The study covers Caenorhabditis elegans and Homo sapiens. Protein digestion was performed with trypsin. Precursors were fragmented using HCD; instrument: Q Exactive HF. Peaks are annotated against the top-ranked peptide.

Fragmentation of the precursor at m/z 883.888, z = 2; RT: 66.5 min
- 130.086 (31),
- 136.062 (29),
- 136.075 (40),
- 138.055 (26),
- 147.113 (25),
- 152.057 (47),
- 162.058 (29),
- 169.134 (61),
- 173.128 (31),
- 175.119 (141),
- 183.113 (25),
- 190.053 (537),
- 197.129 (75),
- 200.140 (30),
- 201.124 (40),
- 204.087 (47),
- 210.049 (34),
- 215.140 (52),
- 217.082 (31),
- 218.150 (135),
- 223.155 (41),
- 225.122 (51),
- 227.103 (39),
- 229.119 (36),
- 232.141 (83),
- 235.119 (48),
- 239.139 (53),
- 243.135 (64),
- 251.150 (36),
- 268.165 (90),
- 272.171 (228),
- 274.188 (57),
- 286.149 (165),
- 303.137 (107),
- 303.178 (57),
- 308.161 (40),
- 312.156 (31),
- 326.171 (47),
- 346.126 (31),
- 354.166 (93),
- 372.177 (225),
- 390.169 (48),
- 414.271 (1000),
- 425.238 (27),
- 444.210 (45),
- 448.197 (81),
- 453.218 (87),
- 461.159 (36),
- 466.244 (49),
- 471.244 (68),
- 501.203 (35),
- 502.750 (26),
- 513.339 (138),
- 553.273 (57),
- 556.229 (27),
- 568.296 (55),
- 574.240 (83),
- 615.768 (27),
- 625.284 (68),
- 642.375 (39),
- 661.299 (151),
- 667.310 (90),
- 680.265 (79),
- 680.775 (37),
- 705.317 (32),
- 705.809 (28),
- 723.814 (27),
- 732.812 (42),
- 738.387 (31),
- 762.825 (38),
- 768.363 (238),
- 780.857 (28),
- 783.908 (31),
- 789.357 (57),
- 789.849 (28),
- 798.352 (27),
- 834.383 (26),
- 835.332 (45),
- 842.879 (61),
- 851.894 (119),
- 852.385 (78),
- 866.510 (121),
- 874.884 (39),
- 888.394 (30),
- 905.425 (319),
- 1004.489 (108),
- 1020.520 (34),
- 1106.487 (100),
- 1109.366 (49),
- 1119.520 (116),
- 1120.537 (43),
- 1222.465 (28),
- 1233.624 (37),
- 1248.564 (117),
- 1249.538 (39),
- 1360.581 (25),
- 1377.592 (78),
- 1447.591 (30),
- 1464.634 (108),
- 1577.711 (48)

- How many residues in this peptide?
  15 residues in total.

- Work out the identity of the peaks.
  190.053 = b1, 905.425 = y8, 768.363 = y7, 286.149 = y3-NH3, 175.119 = y1, 1248.564 = y11, 1119.520 = y10, 1464.634 = y13, 1004.489 = y9, 303.137 = b2, 667.310 = y6, 453.218 = y8++, 232.141 = y2, 1377.592 = y12, 553.273 = y5, 789.357 = y14++, 303.178 = y3, 239.139 = b2-CH4SO, 466.244 = y4, 390.169 = b3, 1577.711 = y14, 326.171 = b3-CH4SO, 444.210 = y8-H2O++, 136.075 = immonium Y, 874.884 = precursor-H2O++, 501.203 = b4-H2O, 346.126 = SEE internal, 888.394 = y8-NH3, 162.058 = a1, 780.857 = y14-NH3++, 798.352 = b7-CH4SO, 723.814 = y13-H2O++, 502.750 = y9++, 1360.581 = y12-NH3

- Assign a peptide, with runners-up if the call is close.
  [Acetyl]-M[Oxidation]LSEEDVHTNSYAGR
Confidence: secure

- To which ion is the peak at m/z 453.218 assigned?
  The peak at m/z 453.218 is assigned to y8++, which represents the last 8 residues (HTNSYAGR), charge 2+.

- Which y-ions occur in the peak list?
  y1, y2, y3, y4, y5, y6, y7, y8, y9, y10, y11, y12, y13 and y14.

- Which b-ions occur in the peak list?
  b1, b2 and b3.